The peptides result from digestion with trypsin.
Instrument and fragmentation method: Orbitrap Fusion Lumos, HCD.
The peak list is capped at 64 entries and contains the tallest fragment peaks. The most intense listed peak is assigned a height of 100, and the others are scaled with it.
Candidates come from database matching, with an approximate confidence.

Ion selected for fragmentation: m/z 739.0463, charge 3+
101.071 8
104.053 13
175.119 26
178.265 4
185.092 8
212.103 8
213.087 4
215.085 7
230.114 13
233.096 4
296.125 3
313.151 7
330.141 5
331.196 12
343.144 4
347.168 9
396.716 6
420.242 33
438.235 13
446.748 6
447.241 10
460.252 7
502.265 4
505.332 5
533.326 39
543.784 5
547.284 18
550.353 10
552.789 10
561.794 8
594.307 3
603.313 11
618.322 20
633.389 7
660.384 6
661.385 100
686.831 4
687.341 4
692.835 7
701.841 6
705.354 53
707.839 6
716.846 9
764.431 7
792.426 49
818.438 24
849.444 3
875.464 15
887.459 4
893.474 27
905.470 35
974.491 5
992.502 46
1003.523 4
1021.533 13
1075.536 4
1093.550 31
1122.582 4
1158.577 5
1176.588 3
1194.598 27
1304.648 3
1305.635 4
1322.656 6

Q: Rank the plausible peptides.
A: (+304.21)-DIQMTQTTSSLSASLGDR
Confidence in the match: near certain
Competing matches: none

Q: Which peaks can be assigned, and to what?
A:
y1+	175.119
y3+	347.168
y4+	460.252
y5+	547.284
y6+	618.322
y7+	705.354
y8+	818.438
y9+	905.470
y10+	992.502
y11+	1093.550
y12+	1194.598
y13+	1322.656
b1+	420.242
b2+	533.326
b3+	661.385
b4+	792.426
b5+	893.474
b6+	1021.533
b7+	1122.582
y3-NH3+	330.141
y7-H2O+	687.341
y9-H2O+	887.459
y10-H2O+	974.491
y11-H2O+	1075.536
y12-H2O+	1176.588
y13-H2O+	1304.648
y13-NH3+	1305.635
b5-H2O+	875.464
b6-H2O+	1003.523
a2+	505.332
a3+	633.389
a4+	764.431
internal-TQ-H2O	212.103
internal-MT-H2O	215.085
internal-TQ	230.114
internal-MT	233.096
imm Q	101.071
imm M	104.053

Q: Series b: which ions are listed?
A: b1, b2, b3, b4, b5, b6 and b7.

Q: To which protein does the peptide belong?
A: Ig kappa chain V-V region MOPC 173 (P01643), residues 1 to 18; it is shared, with other genes numbering 10.